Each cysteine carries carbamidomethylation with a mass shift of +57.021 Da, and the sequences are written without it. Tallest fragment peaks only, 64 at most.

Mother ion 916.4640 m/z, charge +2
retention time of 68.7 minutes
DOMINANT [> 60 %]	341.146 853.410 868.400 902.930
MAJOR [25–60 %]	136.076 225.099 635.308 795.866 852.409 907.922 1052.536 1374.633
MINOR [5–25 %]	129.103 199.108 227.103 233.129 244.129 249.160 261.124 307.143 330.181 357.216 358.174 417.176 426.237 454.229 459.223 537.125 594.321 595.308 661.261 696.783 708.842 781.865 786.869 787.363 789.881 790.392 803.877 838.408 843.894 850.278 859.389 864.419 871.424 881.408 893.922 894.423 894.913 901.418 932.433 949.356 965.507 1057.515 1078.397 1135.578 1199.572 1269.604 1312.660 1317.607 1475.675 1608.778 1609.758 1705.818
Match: IYSGVLM[Oxidation]SGTNVFNSVK
Probability correct: 90%
Lower-ranked matches: none
Chemical formula: C81H130N20O26S | Precursor error: -2.8 ppm | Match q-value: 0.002 | Organism: Ectocarpus siliculosus | Stretches of unproven order: I1-V5, G9-V12, F13-K17
What each peak is:
* 129.103 = y1-H2O
* 136.076 = imm. Y
* 249.160 = a2
* 594.321 = y5
* 965.507 = y9
* 1052.536 = y10
* 1135.578 = y11-CH4SO
* 1199.572 = y11
* 1312.660 = y12

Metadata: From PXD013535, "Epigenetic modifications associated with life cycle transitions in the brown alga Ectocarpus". The sample was obtained from Ectocarpus siliculosus. The sample: strain: Ec32; material: histones from isolated nuclei; extract: acid-extracted histones, SDS-PAGE gel band, protease digest. The protease here was trypsin. Fragmentation by HCD; spectra measured on Q Exactive HF-X.